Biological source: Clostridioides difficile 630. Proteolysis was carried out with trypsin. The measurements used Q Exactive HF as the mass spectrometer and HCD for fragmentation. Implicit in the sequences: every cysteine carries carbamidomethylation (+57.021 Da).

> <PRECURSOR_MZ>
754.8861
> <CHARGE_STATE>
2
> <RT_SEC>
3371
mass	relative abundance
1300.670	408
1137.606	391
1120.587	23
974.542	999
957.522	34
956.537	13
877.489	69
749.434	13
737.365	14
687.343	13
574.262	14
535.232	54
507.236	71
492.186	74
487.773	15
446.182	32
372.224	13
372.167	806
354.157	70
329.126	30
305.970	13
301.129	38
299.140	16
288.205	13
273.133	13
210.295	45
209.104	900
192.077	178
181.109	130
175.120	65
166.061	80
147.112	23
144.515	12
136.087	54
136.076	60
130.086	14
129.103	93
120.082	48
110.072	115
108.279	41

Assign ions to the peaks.
y1 175.120, y2 288.205, y6 749.434, y8 877.489, y9 974.542, y9^2 487.773, y10 1137.606, y11 1300.670, b2 209.104, b3 372.167, b4 535.232, y9-H2O 956.537, y9-NH3 957.522, y10-NH3 1120.587, b3-H2O 354.157, a2 181.109, a4 507.236, int. HY-CO 273.133, int. HY 301.129, int. PGASNF 574.262, Imm-H 110.072, Imm-F 120.082, Imm-Y 136.076

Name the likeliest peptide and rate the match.
AHYYPGASNFIIR, very strong